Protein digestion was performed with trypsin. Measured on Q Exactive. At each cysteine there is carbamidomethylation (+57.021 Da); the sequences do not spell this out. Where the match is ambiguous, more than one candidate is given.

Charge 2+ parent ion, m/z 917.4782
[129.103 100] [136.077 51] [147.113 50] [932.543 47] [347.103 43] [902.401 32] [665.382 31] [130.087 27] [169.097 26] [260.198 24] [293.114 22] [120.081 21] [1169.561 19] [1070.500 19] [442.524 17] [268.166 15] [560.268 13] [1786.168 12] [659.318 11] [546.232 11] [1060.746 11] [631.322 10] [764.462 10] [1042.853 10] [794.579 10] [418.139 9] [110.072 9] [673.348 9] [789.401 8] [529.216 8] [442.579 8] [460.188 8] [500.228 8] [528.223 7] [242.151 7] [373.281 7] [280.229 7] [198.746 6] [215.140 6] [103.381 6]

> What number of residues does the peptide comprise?
It contains 17 residues.

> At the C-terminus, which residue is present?
Lysine, i.e. K.

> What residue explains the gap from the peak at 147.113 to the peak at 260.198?
Here the gap is 113.085, a match for leucine or isoleucine (L/I) with its residue mass of 113.084.

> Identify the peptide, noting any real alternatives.
KACDALGADPAVYELLK
Estimated confidence: very strong

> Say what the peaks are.
* 129.103 = y1-H2O
* 130.087 = y1-NH3
* 136.077 = Y immonium
* 147.113 = y1
* 169.097 = int PA
* 242.151 = int ALG
* 260.198 = y2
* 268.166 = int PAV
* 293.114 = int YE
* 347.103 = int ACD
* 373.281 = y3
* 418.139 = int ACDA
* 460.188 = int CDAL
* 500.228 = b10++
* 528.223 = b5-H2O
* 529.216 = b5-NH3
* 546.232 = b5
* 560.268 = int PAVYE
* 631.322 = a6
* 659.318 = b6
* 665.382 = y5
* 764.462 = y6
* 902.401 = b9
* 932.543 = y8
* 1070.500 = b11
* 1169.561 = b12

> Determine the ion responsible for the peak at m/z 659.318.
m/z 659.318 corresponds to b6, i.e. the first 6 residues (KACDAL), charge 1+.

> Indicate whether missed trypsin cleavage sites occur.
1, after K1.

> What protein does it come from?
Glutamate dehydrogenase (gluD, A0A0B7GUB4, Treponema phagedenis), residues 18 to 34 (shared; other genes: 1).

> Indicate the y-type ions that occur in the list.
y1, y2, y3, y5, y6 and y8.